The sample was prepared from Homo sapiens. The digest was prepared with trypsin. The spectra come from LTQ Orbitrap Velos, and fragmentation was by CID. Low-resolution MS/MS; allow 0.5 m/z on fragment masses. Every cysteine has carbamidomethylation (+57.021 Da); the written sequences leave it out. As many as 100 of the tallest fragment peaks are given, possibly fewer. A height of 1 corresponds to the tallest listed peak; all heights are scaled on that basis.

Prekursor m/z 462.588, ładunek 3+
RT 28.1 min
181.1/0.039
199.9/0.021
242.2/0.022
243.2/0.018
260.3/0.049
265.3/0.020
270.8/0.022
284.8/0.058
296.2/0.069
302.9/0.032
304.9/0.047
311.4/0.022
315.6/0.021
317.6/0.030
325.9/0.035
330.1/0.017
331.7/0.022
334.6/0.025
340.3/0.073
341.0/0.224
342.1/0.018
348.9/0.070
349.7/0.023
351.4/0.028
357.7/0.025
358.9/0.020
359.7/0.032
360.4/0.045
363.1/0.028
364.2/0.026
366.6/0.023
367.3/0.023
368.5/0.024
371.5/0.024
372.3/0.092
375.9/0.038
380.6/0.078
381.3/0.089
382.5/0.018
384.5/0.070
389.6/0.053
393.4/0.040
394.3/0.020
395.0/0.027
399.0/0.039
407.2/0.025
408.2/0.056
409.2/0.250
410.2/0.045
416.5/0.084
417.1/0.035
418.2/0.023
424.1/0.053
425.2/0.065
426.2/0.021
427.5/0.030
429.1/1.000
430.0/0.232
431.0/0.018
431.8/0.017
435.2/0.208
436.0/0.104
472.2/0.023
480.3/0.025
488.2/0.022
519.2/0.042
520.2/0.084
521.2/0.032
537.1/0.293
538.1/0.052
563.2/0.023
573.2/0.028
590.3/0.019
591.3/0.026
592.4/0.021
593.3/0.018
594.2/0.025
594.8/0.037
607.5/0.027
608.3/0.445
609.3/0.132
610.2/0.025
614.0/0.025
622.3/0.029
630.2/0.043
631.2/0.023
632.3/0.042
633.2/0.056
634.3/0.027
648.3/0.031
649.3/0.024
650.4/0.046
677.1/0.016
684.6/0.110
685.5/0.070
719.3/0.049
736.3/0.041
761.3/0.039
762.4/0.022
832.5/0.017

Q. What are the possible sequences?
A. QK(+4)EM(ox)LQAQLDR(+6) (confidence 0.99)

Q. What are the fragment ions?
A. 181.1 [y1], 409.2 [y3], 608.3 [y5], 736.3 [y6], 650.4 [b5], 520.2 [b4-NH3 or y4-NH3], 537.1 [b4 or y4], 410.2 [y3 M+1], 609.3 [y5 M+1]